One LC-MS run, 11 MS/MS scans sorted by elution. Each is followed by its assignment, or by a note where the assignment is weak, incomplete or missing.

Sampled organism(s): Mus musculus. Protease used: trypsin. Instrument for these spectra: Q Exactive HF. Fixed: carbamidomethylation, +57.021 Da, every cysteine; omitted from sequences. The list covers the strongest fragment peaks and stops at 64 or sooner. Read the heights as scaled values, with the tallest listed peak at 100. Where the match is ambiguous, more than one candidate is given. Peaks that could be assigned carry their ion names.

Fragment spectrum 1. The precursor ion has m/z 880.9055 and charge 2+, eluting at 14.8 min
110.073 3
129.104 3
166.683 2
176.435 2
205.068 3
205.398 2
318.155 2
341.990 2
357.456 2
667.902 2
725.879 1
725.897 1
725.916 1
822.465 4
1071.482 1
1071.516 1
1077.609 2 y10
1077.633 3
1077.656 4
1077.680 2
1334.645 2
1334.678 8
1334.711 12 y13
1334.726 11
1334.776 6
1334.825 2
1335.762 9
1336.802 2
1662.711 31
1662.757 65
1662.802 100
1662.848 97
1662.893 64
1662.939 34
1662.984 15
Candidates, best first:
1. S[Phospho]GSDAGEVRPPTPASPR | 0.45
2. SGS[Phospho]DAGEVRPPTPASPR | 0.10
Positional isomers that this scan does not fully resolve.
Neutral mass: 1759.796 Da

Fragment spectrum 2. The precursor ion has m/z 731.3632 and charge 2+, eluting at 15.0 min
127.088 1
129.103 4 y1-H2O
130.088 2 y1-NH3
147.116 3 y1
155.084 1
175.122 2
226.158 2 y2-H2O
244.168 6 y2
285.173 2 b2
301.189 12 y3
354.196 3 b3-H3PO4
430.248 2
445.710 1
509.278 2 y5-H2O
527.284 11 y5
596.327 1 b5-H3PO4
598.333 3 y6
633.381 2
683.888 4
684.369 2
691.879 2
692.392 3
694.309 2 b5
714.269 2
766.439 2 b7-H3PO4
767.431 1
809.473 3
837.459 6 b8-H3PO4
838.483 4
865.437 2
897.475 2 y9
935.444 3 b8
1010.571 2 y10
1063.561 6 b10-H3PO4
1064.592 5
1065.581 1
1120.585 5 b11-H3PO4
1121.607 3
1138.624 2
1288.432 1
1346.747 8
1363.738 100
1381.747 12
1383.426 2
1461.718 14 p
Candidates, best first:
1. RQS[Phospho]LEVAAPEGPK | 0.99
Mass error: +6.4 ppm | Share of listed intensity explained: 36% | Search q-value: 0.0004 | Neutral mass: 1460.712 Da

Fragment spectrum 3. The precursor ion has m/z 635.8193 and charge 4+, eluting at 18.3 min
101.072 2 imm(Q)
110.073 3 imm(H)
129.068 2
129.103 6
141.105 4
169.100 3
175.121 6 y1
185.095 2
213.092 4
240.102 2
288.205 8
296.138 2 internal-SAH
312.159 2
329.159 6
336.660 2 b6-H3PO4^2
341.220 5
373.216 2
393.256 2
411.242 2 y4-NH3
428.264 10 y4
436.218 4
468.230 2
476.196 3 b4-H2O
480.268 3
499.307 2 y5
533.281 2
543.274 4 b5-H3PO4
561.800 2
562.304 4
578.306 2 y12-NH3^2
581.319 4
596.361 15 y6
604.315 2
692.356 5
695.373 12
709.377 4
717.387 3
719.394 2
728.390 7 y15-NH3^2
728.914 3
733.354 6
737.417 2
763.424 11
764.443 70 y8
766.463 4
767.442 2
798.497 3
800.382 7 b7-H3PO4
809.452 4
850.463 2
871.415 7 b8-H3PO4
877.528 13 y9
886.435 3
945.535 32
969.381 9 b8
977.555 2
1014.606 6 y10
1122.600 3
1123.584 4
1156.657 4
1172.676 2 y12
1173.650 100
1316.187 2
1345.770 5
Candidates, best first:
1. KS[Phospho]PTM[Oxidation]EQAVQTASAHLPAPAPVGR | 0.85
Mass error: +8.9 ppm | Share of listed intensity explained: 38% | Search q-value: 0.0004 | Neutral mass: 2539.248 Da

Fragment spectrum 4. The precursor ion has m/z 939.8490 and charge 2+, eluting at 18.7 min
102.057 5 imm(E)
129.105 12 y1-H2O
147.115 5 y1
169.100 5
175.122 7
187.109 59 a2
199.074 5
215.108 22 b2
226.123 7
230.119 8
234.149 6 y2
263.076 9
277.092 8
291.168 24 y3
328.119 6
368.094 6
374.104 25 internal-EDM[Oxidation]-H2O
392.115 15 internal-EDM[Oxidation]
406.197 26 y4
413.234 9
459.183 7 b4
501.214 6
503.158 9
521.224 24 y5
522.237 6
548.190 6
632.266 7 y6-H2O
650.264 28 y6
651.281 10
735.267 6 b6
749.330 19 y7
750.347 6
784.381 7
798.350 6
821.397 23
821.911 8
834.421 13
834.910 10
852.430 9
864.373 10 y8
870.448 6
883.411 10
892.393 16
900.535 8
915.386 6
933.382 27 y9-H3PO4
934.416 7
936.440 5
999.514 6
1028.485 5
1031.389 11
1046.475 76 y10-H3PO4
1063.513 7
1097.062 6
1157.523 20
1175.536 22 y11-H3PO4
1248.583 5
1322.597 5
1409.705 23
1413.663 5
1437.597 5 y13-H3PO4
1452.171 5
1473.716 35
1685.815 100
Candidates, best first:
1. DVEDM[Oxidation]ELS[Phospho]DVEDDGSK | 0.99
Mass error: +3.9 ppm | Share of listed intensity explained: 47% | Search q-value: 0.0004 | Neutral mass: 1877.683 Da

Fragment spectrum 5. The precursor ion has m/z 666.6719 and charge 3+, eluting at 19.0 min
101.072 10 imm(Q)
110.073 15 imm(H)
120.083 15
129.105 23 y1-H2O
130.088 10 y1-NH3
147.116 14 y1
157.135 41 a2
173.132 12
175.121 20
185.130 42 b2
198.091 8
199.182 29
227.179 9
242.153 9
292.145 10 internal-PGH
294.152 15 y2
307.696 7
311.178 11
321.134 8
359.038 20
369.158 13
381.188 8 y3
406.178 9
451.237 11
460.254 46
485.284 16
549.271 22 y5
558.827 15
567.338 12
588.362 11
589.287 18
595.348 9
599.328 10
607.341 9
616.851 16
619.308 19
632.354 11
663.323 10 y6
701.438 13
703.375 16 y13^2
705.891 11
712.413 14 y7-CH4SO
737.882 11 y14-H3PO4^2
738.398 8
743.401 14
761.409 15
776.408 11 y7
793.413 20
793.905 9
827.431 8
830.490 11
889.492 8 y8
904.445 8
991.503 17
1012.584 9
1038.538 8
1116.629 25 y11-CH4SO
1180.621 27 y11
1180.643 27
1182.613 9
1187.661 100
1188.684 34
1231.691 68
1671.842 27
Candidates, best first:
1. IALQS[Phospho]PQPGHIINPASM[Oxidation]K | 0.99
Mass error: +6.7 ppm | Share of listed intensity explained: 30% | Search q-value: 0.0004 | Neutral mass: 1996.994 Da

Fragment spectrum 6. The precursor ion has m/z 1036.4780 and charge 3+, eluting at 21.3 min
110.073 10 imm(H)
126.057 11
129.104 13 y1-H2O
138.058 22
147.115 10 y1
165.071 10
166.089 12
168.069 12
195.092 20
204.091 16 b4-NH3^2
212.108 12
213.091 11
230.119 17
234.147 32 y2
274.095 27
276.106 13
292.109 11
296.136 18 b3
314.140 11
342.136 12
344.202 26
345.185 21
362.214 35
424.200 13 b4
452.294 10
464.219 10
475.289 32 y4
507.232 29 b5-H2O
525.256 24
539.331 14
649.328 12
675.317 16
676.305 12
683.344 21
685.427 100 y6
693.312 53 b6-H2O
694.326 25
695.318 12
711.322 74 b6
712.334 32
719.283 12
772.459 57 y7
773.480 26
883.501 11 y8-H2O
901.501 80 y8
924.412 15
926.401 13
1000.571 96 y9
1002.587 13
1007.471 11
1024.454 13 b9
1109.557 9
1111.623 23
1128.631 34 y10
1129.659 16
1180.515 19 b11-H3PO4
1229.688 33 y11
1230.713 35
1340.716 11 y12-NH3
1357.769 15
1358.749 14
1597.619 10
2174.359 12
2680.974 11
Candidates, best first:
1. GHTQTWPDTSS[Phospho]PEVM[Oxidation]QTQVESPLLQSK | 0.70
2. GHTQTWPDTS[Phospho]SPEVM[Oxidation]QTQVESPLLQSK | 0.30
Positional isomers that this scan does not fully resolve.
Neutral mass: 3106.412 Da

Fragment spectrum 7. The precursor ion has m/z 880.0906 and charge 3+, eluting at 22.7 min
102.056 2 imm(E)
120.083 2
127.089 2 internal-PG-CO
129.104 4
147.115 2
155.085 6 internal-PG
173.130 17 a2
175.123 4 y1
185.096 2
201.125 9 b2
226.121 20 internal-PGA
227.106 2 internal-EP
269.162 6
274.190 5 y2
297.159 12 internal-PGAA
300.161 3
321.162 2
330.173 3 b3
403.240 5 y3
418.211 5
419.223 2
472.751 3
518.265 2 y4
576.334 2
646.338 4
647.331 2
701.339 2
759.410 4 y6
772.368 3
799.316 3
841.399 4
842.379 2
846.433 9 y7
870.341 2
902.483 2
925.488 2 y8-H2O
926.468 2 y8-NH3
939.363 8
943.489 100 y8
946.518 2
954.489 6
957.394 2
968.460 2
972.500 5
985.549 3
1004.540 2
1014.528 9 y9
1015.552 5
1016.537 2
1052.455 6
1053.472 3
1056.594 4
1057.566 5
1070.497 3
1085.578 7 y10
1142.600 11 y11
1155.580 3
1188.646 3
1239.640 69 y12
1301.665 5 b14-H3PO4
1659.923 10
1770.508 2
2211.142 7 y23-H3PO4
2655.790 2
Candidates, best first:
1. SLEPPPGS[Phospho]PGEASLPGAAPSLQDEVR | 0.55
2. SLEPPPGSPGEAS[Phospho]LPGAAPSLQDEVR | 0.35
Positional isomers that this scan does not fully resolve.
Neutral mass: 2637.250 Da

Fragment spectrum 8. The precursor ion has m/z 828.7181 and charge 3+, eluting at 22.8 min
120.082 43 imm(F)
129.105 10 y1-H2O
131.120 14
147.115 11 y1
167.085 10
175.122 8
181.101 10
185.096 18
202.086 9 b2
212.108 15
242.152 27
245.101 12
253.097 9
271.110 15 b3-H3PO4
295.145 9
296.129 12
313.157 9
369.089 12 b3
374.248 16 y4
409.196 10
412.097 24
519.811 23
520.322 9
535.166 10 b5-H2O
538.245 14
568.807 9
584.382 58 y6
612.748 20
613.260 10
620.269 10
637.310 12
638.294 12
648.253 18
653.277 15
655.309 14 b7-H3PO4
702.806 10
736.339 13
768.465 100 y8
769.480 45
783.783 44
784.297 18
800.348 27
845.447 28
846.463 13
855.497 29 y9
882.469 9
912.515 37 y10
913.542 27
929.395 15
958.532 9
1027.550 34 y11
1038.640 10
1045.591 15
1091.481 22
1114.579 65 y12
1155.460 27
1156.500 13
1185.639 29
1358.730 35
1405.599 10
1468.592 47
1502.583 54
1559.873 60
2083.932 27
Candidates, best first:
1. NSS[Phospho]PSISPNTSFASDGSPSPLGGIK | 0.80
Neutral mass: 2483.132 Da

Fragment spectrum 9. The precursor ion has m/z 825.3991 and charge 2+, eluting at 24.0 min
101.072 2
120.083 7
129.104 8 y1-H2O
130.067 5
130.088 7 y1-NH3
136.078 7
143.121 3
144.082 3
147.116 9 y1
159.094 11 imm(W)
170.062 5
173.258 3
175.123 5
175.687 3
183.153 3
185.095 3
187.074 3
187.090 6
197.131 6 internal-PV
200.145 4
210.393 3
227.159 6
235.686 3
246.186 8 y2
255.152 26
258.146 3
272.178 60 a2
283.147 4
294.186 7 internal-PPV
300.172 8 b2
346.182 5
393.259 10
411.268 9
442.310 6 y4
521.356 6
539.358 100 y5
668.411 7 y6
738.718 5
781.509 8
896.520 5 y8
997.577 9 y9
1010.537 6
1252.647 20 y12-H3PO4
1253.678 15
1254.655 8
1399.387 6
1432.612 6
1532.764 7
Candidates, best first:
1. WIGS[Phospho]ETDLEPPVVK | 0.90
Mass error: +5.3 ppm | Share of listed intensity explained: 58% | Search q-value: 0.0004 | Neutral mass: 1648.784 Da

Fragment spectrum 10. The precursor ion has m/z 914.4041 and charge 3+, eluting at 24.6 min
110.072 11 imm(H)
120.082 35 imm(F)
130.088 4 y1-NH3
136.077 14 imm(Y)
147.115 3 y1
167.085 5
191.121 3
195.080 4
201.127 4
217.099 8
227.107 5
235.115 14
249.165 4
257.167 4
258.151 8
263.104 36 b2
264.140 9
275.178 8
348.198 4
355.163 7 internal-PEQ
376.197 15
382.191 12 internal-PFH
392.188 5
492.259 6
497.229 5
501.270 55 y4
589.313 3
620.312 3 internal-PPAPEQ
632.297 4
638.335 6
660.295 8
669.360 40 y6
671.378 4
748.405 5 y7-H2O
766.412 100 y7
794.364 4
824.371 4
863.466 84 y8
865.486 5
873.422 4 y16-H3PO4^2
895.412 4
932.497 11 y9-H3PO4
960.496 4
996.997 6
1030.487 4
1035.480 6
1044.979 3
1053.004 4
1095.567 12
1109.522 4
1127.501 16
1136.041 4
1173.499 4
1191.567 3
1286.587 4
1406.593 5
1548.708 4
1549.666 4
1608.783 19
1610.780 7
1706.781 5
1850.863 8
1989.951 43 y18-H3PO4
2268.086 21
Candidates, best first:
1. FDIYDPFHPTDEAYS[Phospho]PPPAPEQK | 0.99
Mass error: +6.2 ppm | Share of listed intensity explained: 61% | Neutral mass: 2740.190 Da

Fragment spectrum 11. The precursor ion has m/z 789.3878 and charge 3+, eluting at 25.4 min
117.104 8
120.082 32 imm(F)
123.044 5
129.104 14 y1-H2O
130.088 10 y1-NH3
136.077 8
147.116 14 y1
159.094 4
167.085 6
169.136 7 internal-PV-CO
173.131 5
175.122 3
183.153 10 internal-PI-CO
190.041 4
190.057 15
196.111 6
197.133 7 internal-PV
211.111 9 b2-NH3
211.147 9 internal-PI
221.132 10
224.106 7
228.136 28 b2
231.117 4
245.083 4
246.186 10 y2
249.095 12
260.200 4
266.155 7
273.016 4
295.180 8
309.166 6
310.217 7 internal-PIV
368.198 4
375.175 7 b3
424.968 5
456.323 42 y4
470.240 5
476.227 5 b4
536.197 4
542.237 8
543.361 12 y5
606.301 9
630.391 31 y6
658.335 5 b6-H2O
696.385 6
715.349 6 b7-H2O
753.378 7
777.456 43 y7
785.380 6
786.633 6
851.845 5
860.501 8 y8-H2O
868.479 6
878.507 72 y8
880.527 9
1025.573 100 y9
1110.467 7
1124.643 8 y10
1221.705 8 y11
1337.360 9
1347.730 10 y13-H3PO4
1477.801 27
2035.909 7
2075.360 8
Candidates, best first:
1. VQM[Oxidation]TSLGSTGS[Phospho]PVFTFSSPIVK | 0.60
2. VQM[Oxidation]TS[Phospho]LGSTGSPVFTFSSPIVK | 0.25
3. VQM[Oxidation]TSLGS[Phospho]TGSPVFTFSSPIVK | 0.05
Positional isomers that this scan does not fully resolve.
Neutral mass: 2365.142 Da